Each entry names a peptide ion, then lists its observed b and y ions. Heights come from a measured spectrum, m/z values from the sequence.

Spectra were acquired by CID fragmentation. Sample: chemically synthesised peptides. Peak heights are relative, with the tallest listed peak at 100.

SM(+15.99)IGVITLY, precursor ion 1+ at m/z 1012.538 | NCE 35
[348.159,1] b3+
[405.180,2] b4+
[504.249,11] b5+
[509.297,2] y4+
[617.333,28] b6+
[665.387,1] y6+
[718.380,27] b7+
[778.471,7] y7+
[831.464,100] b8+

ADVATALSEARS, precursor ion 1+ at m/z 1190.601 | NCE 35
[642.346,1] b7+
[729.378,1] b8+
[733.384,2] y7+
[905.469,2] y9+
[929.457,1] b10+
[1004.537,100] y10+
[1085.559,10] b11+

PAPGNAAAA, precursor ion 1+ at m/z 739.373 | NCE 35
[323.171,2] b4+
[437.214,3] b5+
[508.251,7] b6+
[571.283,100] y7+
[579.289,9] b7+
[642.321,3] y8+
[650.326,15] b8+

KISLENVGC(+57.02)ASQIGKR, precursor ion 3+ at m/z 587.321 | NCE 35
[175.119,1] y1+
[242.186,1] b2+
[344.709,1] y6++
[360.235,6] y3+
[380.227,1] y7++
[442.302,1] b4+
[460.243,2] y8++
[473.319,5] y4+
[488.753,7] y9++
[536.776,1] b10++
[538.287,2] y10++
[571.345,4] b5+
[595.309,3] y11++
[601.378,3] y5+
[644.322,1] b12++
[659.830,9] y12++
[685.388,3] b6+
[688.410,7] y6+
[700.864,2] b13++
[716.372,7] y13++
[729.375,1] b14++
[759.888,100] y14++
[784.456,3] b7+
[816.430,60] y15++
[841.478,2] b8+
[919.478,2] y8+
[976.499,6] y9+

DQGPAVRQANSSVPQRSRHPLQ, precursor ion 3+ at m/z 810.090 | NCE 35
[559.812,33] y9++
[704.352,33] b14++
[737.405,67] y6+
[788.919,67] y14++
[852.948,33] y15++
[889.948,67] b17++
[967.999,67] b18++
[1085.055,100] b20++

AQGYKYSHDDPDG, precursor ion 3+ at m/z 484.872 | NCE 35
[200.103,8] b2+
[288.119,4] y3+
[525.736,2] b9++
[583.249,18] b10++
[627.257,24] y11++
[631.775,7] b11++
[689.289,100] b12++
[691.286,2] y12++

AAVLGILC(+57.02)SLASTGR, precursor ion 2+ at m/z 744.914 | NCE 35
[232.140,7] y2+
[242.150,5] b3+
[333.188,17] y3+
[355.234,6] b4+
[412.255,9] b5+
[420.220,85] y4+
[426.206,4] y8++
[491.257,51] y5+
[525.340,30] b6+
[539.290,4] y10++
[567.800,2] y11++
[604.341,16] y6+
[624.342,24] y12++
[638.424,34] b7+
[673.877,12] y13++
[691.373,34] y7+
[709.395,1] y14++
[798.454,22] b8+
[851.404,70] y8+
[885.486,11] b9+
[964.488,65] y9+
[998.570,27] b10+
[1069.607,100] b11+
[1077.572,12] y10+
[1134.594,39] y11+
[1156.639,17] b12+
[1247.678,5] y12+
[1257.687,6] b13+
[1314.709,2] b14+